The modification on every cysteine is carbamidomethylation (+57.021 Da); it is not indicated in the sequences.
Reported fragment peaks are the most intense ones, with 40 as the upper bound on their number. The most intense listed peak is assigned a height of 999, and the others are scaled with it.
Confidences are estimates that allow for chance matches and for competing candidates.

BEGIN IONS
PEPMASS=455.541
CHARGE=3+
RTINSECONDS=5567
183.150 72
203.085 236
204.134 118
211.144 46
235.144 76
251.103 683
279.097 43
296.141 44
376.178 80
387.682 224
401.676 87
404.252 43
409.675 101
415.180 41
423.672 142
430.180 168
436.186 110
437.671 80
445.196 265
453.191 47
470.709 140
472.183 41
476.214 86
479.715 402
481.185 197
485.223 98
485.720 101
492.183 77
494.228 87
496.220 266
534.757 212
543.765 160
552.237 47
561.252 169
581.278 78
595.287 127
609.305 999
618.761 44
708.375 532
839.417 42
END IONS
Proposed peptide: DYVVSMLDSLGK and a calcium ion in place of two protons (+37.947 Da), position not fixed by the fragments
Confidence: 30%
Other candidates: none of these (70%)
Neutral mass: 1363.601 Da
Assigned peaks: 251.103 is a2; 534.757 is y10-H2O²⁺; 543.765 is y10²⁺; 204.134 is y2; 436.186 is y8-NH3²⁺; 485.720 is y9-NH3²⁺; 485.223 is y9-H2O²⁺; 494.228 is y9²⁺; 279.097 is b2; 404.252 is y4

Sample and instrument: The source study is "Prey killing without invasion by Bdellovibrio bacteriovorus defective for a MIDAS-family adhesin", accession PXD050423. Sample details: organism: Escherichia coli prey with Bdellovibrio bacteriovorus predator; strain: B. bacteriovorus HD100 Δbd0875 on E. coli S17-1; material: empty bdelloplasts enriched by Percoll gradient; genotype: predator deletion of bd0875 (MIDAS adhesin). Enzymatic digestion was performed using trypsin. The measurements used Q Exactive as the mass spectrometer and HCD for fragmentation.